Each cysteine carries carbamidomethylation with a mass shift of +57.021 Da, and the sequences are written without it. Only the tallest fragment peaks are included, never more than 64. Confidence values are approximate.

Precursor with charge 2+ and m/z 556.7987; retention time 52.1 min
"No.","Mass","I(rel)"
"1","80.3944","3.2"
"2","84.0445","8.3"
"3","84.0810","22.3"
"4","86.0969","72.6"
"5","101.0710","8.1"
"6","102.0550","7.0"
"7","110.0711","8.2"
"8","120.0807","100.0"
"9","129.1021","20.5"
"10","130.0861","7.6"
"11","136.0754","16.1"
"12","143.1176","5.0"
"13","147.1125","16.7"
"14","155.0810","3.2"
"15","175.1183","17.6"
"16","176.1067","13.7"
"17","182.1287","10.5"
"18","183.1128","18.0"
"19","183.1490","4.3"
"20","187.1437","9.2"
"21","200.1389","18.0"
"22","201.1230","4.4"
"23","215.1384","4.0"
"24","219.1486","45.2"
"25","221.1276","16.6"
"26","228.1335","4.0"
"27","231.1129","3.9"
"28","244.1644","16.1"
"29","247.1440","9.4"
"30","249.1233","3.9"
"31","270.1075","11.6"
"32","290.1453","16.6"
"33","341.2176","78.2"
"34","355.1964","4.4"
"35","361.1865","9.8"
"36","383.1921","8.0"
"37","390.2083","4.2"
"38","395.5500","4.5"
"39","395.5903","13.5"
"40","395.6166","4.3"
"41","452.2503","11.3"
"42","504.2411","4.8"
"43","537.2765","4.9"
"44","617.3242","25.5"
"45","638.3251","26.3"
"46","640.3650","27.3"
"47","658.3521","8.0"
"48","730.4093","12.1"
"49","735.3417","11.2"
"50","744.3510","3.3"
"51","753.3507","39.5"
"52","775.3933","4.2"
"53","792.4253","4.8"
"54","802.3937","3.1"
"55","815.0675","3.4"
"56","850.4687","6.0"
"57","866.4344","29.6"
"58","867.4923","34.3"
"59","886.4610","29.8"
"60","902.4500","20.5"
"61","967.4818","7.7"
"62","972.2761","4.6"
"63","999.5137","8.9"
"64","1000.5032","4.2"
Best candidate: LPGDILVDDR
Certainty: almost certain
Theoretical neutral mass: 1111.5873 Da
Mass error: -4.0 ppm
Explained intensity: 20%
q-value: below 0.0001
Species: Schistosoma mansoni
Observed mass: 1111.583 Da
Fragment annotation:
- imm(L/I), 86.0969
- y1+, 175.1183
- a2+, 183.1490
- y2+, 290.1453
- a4+, 355.1964
- b4+, 383.1921
- y4+, 504.2411
- y5+, 617.3242
- y6+, 730.4093
- y8+, 902.4500
- y9+, 999.5137
Likely co-fragmented peptide: FVNLGIEPPK (2+, m/z 557.32): y1+ 147.1125, y2+ 244.1644, b2+ 247.1440, y3+ 341.2176, b3+ 361.1865, y6+ 640.3650, y8+ 867.4923

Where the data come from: Organism: Schistosoma mansoni. Recorded for this sample: material: esophageal fragment of adult worm; time: adult, 45 days after mouse infection. For digestion, trypsin was used. Data acquired on Q Exactive HF.